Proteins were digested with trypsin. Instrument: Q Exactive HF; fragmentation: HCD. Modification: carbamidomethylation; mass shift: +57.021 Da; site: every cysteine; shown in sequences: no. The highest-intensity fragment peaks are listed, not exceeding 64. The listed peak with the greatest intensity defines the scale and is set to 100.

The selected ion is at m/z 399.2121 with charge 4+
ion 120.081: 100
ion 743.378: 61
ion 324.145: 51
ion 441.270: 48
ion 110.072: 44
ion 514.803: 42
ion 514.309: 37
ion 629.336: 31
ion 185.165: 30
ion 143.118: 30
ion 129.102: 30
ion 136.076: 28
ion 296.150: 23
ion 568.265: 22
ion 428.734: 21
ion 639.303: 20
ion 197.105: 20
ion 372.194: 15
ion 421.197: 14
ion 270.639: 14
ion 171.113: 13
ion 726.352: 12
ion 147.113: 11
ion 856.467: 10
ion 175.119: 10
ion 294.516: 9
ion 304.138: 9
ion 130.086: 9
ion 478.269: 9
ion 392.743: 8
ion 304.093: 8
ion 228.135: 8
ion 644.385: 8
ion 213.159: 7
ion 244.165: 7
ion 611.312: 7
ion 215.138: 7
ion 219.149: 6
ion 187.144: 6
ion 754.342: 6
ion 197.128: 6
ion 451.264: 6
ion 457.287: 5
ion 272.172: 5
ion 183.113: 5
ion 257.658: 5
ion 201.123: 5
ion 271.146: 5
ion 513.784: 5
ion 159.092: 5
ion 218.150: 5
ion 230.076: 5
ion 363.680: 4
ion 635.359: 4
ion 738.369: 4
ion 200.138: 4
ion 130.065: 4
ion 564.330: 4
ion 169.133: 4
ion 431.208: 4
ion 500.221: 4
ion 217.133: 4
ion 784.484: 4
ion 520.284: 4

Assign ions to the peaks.
y1 +K 147.11, y2 +P 244.17, y4 +GR 457.29, y5 +G 514.31, y5++ 257.66, y6 +D 629.34, y7 +N 743.38, y7++ 372.19, y8 +I 856.47, y8++ 428.73, y9++ +V 478.27, y10++ +A 513.78, b2 +HW 324.15, b3 +P 421.20, b4 +F 568.27, b5 +A 639.30, b6 +V 738.37, y1-H2O 129.10, y1-NH3 130.09, y7-NH3 726.35, y7-NH3++ 363.68, a2 296.15, a5 611.31, internal-AV-CO 143.12, internal-AV 171.11, internal-VI-CO 185.17, internal-IN-CO 200.14, internal-VI 213.16, internal-IN 228.14, internal-ND 230.08, internal-WPF 431.21, imm H 110.07, imm F 120.08, imm W 159.09

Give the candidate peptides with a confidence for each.
HWPFAVINDGGRPK (99%)

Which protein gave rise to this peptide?
Heat shock protein 70 (pdam_00013964, A0A3M6TBQ2, Pocillopora damicornis), residues 56 to 69 (other genes whose proteins hold it: 2).

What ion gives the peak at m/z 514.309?
The peak at m/z 514.309 is y5: the last 5 residues (GGRPK), charge 1+.

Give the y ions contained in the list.
y1, y2, y4, y5, y6, y7, y8, y9 and y10.